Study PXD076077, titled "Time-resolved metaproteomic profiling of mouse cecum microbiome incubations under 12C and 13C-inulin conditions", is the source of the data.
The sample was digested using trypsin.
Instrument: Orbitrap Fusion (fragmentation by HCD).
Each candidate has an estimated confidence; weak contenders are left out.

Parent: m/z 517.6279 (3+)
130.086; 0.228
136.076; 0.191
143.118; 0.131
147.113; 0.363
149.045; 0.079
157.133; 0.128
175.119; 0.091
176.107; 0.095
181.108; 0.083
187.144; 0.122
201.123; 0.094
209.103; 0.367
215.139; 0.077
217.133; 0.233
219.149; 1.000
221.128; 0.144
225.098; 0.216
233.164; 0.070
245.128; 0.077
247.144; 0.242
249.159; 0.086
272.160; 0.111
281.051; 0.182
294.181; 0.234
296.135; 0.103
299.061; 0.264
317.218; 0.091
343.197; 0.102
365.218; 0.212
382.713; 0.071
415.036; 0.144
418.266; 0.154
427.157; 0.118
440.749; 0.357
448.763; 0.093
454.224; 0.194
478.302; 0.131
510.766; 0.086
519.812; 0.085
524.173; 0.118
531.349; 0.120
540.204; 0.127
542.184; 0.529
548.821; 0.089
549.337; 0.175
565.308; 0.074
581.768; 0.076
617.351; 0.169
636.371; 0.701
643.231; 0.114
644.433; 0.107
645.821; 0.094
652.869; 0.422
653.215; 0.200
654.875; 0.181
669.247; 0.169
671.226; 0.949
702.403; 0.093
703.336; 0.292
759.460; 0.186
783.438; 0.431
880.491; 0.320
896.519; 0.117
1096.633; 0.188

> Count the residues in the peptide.
The peptide is 14 residues long.

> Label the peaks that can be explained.
y1-NH3 = 130.086, y1 = 147.113, y4-NH3^2 = 201.123, a2 = 219.149, b2 = 247.144, internal-ITG = 272.160, internal-AHS = 296.135, y3 = 317.218, y4 = 418.266, y8^2 = 448.763, b8^2 = 454.224, b9^2 = 510.766, y5 = 531.349, y10^2 = 548.821, y11^2 = 617.351, y6 = 644.433, y12^2 = 652.869, y13^2 = 702.403, y7 = 759.460, y8 = 896.519, y10 = 1096.633

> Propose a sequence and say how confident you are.
FVAHSLHDIITGIK (99%)
Probably co-isolated: HSSDDEPFSALAFK, 3+, precursor 517.58. Ions: b2 = 225.098, y2 = 294.181, y3 = 365.218, b4 = 427.157, y4 = 478.302, b5 = 542.184, y5 = 549.337, y6 = 636.371, b6 = 671.226, y7 = 783.438, y8 = 880.491